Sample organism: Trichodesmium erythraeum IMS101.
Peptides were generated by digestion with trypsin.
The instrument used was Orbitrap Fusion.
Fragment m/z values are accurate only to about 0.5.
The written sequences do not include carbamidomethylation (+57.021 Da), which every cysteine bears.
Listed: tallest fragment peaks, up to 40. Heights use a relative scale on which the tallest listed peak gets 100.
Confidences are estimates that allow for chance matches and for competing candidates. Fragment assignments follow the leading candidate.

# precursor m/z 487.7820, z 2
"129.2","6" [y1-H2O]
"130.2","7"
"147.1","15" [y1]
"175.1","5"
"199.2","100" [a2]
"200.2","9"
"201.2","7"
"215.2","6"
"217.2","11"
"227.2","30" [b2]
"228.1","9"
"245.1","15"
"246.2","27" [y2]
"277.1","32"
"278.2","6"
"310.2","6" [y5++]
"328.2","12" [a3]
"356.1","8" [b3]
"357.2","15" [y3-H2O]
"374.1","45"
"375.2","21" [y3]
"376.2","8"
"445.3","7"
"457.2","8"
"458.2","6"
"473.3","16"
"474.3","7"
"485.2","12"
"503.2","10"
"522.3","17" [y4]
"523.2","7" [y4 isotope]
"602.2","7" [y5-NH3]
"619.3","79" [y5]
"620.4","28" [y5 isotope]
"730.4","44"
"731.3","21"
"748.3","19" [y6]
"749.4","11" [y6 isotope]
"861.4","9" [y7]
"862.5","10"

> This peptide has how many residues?
8 residues long.

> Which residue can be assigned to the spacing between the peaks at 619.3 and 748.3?
The separation is 129.0, consistent with glutamate (E) at residue mass 129.0.

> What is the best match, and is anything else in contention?
LLEPFEVK
Probability: 99%
Other contenders: none close